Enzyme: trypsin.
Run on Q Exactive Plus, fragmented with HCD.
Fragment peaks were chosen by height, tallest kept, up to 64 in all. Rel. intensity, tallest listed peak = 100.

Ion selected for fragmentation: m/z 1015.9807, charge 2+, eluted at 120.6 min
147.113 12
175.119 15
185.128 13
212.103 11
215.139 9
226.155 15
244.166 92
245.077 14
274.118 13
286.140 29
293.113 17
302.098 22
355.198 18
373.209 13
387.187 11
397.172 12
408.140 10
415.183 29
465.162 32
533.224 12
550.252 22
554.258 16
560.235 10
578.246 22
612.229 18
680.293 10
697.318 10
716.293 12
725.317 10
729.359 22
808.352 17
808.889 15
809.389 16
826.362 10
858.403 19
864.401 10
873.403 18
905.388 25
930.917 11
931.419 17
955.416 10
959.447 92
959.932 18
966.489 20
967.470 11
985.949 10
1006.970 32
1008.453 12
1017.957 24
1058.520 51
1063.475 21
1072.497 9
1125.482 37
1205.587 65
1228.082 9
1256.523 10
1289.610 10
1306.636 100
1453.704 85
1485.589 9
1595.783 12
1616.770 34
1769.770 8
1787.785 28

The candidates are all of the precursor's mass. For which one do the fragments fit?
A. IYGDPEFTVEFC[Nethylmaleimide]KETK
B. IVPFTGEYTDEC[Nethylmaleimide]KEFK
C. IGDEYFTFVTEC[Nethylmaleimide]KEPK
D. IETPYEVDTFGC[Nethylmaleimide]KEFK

Answer: C (IGDEYFTFVTEC[Nethylmaleimide]KEPK). How many b and y ions does each candidate match? 2 for A, 2 for B, 21 for C and 2 for D.

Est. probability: 99%
Explained peaks: 147.11: y_1 +K, 244.17: y_2 +P, 373.21: y_3 +E, 729.36: y_5 +C[Nethylmaleimide]K, 858.40: y_6 +E, 959.45: y_7 +T, 1058.52: y_8 +V, 1205.59: y_9 +F, 1306.64: y_10 +T, 1453.70: y_11 +F, 1616.77: y_12 +Y, 808.89: y_12++, 873.40: y_13++ +E, 930.92: y_14++ +D, 286.14: b_3 +IGD, 415.18: b_4 +E, 578.25: b_5 +Y, 725.32: b_6 +F, 826.36: b_7 +T, 1072.50: b_9 +FV, 1787.79: b_14, 226.16: y_2-H2O, 355.20: y_3-H2O, 1289.61: y_10-NH3, 864.40: y_13-H2O++, 397.17: b_4-H2O, 560.24: b_5-H2O, 808.35: b_7-H2O, 955.42: b_8-H2O, 1769.77: b_14-H2O, 387.19: a_4, 550.25: a_5, 697.32: a_6, 1006.97: parent-H2O++, 245.08: internal DE, 293.11: internal EY, 302.10: internal GDE, 408.14: internal DEY, 465.16: internal GDEY, 809.39: y_12++ isotope, 931.42: y_14++ isotope